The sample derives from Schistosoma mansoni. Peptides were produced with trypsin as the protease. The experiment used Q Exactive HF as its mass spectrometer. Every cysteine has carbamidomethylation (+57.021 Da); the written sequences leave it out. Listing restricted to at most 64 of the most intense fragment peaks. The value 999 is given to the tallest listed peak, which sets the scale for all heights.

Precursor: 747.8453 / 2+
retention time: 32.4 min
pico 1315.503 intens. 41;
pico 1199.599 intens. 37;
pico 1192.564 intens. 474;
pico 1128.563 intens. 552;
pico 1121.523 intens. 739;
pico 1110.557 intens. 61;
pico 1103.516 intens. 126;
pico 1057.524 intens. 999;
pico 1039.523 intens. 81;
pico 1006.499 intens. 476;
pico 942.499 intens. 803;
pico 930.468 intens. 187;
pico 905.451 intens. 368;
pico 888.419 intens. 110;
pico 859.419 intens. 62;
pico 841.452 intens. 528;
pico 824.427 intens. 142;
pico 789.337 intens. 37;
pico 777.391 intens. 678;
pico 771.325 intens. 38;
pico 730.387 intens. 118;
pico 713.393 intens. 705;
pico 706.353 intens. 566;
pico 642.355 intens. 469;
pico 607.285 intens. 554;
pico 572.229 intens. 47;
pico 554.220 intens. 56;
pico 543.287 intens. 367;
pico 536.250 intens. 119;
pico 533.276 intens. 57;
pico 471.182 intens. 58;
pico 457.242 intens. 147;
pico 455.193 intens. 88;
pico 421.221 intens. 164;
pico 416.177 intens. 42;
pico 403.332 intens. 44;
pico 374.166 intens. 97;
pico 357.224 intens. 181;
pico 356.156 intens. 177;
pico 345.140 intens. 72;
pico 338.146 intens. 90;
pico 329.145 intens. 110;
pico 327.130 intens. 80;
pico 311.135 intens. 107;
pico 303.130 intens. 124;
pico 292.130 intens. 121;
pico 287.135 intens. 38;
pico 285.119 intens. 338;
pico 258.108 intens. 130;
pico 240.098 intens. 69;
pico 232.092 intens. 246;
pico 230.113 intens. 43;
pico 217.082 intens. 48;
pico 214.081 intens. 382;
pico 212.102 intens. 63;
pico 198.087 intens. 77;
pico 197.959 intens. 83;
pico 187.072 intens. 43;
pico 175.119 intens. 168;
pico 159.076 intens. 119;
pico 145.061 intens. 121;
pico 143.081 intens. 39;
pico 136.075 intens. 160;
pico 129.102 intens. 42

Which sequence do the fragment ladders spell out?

For the precursor at m/z 747.8453 in charge state 2+, the neutral mass is 1493.676 Da.

y series, C-terminal end first, starting from the mass of water plus a proton (19.018):
y1 175.119: +156.101 = R
y3 421.221: +246.102 = possibly M(+15.99) + V
y4 536.250: +115.029 = D
y5 607.285: +71.035 = A
y6 706.353: +99.068 = V
y7 777.391: +71.038 = A
y8 905.451: +128.060 = Q
y9 1006.499: +101.048 = T
y10 1121.523: +115.024 = D
y11 1192.564: +71.041 = A
Interval from the last y ion to the full peptide (MH+): 302.12 = a stretch of undetermined residues

b ladder, read from the N-terminal end, beginning with a proton (1.007):
b2 145.061: +144.054 = possibly G + S
b3 232.092: +87.031 = S
b4 303.130: +71.038 = A
b5 374.166: +71.036 = A
b 789.337: +415.171 = a stretch of undetermined residues

From these steps alone: <144.054>SAADTQAVAD<246.102>R.

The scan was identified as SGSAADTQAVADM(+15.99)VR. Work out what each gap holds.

SG weighs 144.053, for the gap of 144.054.
M(+15.99)V weighs 246.104, for the gap of 246.102.
Calculated mass 1493.678 Da; observed 1493.676 Da.

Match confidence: 99%
Peak annotations:
y1 175.119
y3 421.221
y4 536.250
y5 607.285
y6 706.353
y7 777.391
y8 905.451
y9 1006.499
y10 1121.523
y11 1192.564
b2 145.061
b3 232.092
b4 303.130
b5 374.166
b9 789.337
y3-CH4SO 357.224
y5-CH4SO 543.287
y6-CH4SO 642.355
y7-CH4SO 713.393
y8-CH4SO 841.452
y9-CH4SO 942.499
y10-CH4SO 1057.524
y10-H2O 1103.516
y11-CH4SO 1128.563
y12-CH4SO 1199.599
b3-H2O 214.081
b4-H2O 285.119
b5-H2O 356.156
b6-H2O 471.182
b7-H2O 572.229
b9-H2O 771.325
int. AA 143.081
int. SA 159.076
int. AD 187.072
int. TQ-H2O 212.102
int. DT 217.082
int. TQ 230.113
int. AAD 258.108
int. GSAA 287.135
int. DTQ-H2O 327.130
int. DTQ 345.140
int. ADTQ 416.177